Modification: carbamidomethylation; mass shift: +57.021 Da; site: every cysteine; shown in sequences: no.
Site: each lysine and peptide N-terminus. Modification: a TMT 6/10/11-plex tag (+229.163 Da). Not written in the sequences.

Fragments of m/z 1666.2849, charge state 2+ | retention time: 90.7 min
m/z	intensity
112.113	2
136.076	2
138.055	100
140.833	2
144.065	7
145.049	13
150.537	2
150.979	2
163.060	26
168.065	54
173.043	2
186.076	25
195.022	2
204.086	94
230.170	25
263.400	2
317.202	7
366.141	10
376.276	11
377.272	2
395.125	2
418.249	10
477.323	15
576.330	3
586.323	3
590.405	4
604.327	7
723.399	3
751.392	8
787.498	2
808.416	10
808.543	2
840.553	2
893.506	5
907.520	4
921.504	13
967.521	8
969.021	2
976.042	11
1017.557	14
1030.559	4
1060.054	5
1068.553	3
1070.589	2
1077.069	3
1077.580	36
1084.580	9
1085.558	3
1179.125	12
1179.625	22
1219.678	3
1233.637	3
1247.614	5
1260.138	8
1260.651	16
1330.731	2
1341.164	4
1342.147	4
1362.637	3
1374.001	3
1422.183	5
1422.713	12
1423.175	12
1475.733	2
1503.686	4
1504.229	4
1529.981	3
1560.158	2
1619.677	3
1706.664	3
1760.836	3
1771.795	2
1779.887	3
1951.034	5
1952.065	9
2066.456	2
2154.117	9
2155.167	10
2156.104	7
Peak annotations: {"376.276": "y1", "477.323": "y2", "590.405": "y3", "1030.559": "y6", "317.202": "b1", "418.249": "b2", "604.327": "b3", "751.392": "b4", "808.416": "b5", "921.504": "b6", "1084.580": "b7", "1247.614": "b8", "1330.731": "y9-NH3", "586.323": "b3-H2O", "576.330": "a3", "723.399": "a4", "893.506": "a6", "138.055": "ox HexNAc fragment", "144.065": "ox HexNAc fragment", "168.065": "ox HexNAc-2H2O", "186.076": "ox HexNAc-H2O", "204.086": "ox HexNAc", "366.141": "ox HexHexNAc", "976.042": "Y0++", "1077.580": "Y1++", "1179.125": "Y2++", "1260.138": "Y3++", "1341.164": "Y4++", "1422.183": "Y5++", "2154.117": "Y1", "136.076": "imm. Y", "230.170": "tag ion", "1179.625": "Y2++ isotope", "1260.651": "Y3++ isotope"}
Possible peptides:
#1 STWFGIYYN(HexNAc2Hex6)ITK isolated at M+2 (good, 90%)
Modified residues: an N-glycan of composition HexNAc2Hex6 on N9
Formula: C141[13C]8H227N19[15N]2O63
Cleavages seen: 11 of 11
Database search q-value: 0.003

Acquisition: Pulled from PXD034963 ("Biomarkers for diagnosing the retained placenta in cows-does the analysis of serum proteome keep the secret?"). The material is from Bos taurus. Sample conditions: material: serum; time: 12-24 h after calving; mixed groups: retained placenta and physiologic puerperium samples plus pooled internal standard. The proteins had been digested by trypsin. Spectrometer: Q Exactive.